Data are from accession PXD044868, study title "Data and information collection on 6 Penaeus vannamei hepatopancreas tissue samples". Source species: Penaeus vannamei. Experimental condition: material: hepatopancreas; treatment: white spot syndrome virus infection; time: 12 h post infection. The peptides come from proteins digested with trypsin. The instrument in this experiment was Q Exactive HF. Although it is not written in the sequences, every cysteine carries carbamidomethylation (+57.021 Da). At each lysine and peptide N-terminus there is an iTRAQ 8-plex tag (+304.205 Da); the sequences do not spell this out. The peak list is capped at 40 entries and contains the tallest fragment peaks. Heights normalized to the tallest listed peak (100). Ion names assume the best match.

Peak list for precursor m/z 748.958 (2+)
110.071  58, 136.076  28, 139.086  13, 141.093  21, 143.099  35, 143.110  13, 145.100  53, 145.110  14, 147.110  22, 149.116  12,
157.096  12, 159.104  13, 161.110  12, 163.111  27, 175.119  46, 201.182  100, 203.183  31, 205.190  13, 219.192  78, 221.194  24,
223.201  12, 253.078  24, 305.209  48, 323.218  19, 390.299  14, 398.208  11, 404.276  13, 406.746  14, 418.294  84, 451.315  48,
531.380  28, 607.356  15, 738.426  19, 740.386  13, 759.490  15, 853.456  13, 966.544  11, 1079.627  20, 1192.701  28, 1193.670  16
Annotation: {"a1": 390.299, "b1": 418.294, "y1": 451.315, "b2": 531.380, "y4": 738.426, "b4": 759.490, "y5": 853.456, "y6": 966.544, "y7": 1079.627}
Likeliest peptide: ILLDTGEK (high)
PTMs: only the fixed ones; Chemical formula: C53[13C]14H117N15[15N]2O20; Bonds covered: 5 of 7; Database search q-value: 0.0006; Protein match: Beta-lactamase-like protein 2 homolog (C7M84_016984, A0A3R7LUX8); Residues: 18-25; Measured neutral mass: 1495.901 Da; Stretches of unproven order: T5-E7